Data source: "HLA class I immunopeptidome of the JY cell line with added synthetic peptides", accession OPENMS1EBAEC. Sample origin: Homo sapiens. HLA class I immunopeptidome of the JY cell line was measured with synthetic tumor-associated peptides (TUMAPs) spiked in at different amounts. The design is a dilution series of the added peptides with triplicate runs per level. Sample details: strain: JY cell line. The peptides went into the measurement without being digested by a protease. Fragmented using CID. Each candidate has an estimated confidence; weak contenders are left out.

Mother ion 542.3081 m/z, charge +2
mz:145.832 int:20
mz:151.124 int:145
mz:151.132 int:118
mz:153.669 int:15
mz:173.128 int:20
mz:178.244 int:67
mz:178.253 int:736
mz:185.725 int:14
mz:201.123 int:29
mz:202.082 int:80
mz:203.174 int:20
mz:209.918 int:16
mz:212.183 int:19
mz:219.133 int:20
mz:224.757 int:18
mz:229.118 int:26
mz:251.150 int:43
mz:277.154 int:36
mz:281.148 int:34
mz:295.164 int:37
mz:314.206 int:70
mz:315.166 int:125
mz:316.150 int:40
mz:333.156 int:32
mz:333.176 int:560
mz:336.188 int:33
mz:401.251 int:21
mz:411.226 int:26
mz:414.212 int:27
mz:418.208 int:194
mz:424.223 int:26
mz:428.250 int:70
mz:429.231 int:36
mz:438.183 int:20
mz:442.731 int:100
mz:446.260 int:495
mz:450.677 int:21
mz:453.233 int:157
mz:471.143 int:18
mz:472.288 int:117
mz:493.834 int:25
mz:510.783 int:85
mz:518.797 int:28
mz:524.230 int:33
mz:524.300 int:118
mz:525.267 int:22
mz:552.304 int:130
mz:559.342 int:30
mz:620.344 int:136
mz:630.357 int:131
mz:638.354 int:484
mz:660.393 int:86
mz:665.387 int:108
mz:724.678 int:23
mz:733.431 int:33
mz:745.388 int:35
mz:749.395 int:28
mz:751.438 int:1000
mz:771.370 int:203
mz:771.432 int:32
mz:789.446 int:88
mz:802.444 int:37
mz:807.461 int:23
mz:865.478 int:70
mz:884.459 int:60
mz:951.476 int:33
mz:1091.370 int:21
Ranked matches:
1) YLFTIINSL, 99%
Chemical formula: C53H82N10O14; Precursor mass error: +0.4 ppm; Intensity explained: 51%; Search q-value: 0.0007; Observed mass: 1082.602 Da; Residues whose order the peaks leave open: Y1-L2, S8-L9
Peak annotations: y2 at 219.133, y3 at 333.176, y4 at 446.260, y5 at 559.342, y6 at 660.393, y7 at 807.461, b2 at 277.154, b3 at 424.223, b4 at 525.267, b5 at 638.354, b6 at 751.438, b7 at 865.478, y2-H2O at 201.123, y3-H2O at 315.166, y3-NH3 at 316.150, y4-H2O at 428.250, y4-NH3 at 429.231, y7-H2O at 789.446, b5-H2O at 620.344, b6-H2O at 733.431, int NS at 202.082